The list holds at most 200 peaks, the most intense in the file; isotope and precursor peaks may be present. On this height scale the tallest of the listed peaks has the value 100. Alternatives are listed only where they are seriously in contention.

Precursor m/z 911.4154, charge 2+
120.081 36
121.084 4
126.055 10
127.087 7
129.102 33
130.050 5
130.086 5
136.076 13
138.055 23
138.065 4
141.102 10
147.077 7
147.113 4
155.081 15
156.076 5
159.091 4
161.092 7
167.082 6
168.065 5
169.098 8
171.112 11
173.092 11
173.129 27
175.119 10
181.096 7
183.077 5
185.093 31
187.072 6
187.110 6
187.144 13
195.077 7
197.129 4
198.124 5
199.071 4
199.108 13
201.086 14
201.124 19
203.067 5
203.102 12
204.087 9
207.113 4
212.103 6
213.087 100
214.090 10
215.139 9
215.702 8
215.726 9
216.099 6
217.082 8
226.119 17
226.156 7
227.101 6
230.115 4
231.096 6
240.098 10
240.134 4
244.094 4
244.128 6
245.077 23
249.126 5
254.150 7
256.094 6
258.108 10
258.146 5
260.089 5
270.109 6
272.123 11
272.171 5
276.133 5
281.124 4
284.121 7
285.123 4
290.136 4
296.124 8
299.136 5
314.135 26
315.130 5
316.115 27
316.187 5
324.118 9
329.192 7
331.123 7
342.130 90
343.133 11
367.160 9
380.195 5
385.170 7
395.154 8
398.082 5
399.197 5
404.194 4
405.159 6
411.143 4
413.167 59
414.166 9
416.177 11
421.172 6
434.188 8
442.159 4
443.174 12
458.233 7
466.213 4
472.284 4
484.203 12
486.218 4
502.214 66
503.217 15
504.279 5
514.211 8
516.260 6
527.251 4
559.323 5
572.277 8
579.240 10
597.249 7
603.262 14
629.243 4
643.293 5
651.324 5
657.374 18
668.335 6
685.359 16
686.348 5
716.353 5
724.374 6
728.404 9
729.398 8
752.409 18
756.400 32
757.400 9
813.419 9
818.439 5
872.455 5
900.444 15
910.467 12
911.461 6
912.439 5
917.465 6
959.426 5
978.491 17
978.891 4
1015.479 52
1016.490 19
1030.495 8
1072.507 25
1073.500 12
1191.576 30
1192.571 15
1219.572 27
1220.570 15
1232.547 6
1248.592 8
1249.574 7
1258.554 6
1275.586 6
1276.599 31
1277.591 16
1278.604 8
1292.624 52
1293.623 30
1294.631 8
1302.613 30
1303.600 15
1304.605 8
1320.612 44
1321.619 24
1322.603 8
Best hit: TARENLAGSDGFTPDEAA
Confidence: very high, 99%
Mods: none; Molecular formula: C75H116N22O31; Theoretical neutral mass: 1820.8177 Da; Error: -0.8 ppm; Cleavages seen: 15 of 17; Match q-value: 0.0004; Observed mass: 1820.816 Da; Residues the ladder does not order: T1-A2
Peak labels: 161.09 y2 | 290.14 y3 | 405.16 y4 | 502.21 y5 | 603.26 y6 | 173.09 b2 | 329.19 b3 | 458.23 b4 | 572.28 b5 | 685.36 b6 | 756.40 b7 | 813.42 b8 | 900.44 b9 | 1015.48 b10 | 1072.51 b11 | 1219.57 b12 | 1320.61 b13 | 272.12 y3-H2O | 484.20 y5-H2O | 1232.55 y13-H2O | 155.08 b2-H2O | 668.34 b6-NH3 | 1302.61 b13-H2O | 1303.60 b13-NH3 | 728.40 a7 | 872.46 a9 | 1191.58 a12 | 1292.62 a13 | 216.10 internal-AGS | 260.09 internal-GSD | 296.12 internal-TPD-H2O | 314.14 internal-TPD | 316.12 internal-DEA | 324.12 internal-PDE-H2O | 331.12 internal-AGSD | 342.13 internal-PDE | 413.17 internal-PDEA | 421.17 internal-DGFT | 443.17 internal-TPDE | 120.08 immonium F | 121.08 immonium F 13C | 343.13 internal-PDE 13C | 414.17 internal-PDEA 13C | 503.22 y5 13C | 757.40 b7 13C | 1016.49 b10 13C | 1192.57 a12 13C | 1220.57 b12 13C | 1293.62 a13 13C | 1294.63 a13 13C2 | 1304.61 b13-NH3 13C | 1321.62 b13 13C

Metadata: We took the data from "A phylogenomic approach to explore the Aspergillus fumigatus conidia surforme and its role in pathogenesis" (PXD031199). Sample details: material: conidial surface peptides (trypsin shaving); medium: potato dextrose agar. Protease for the digest: trypsin. Source instrument: Q Exactive HF.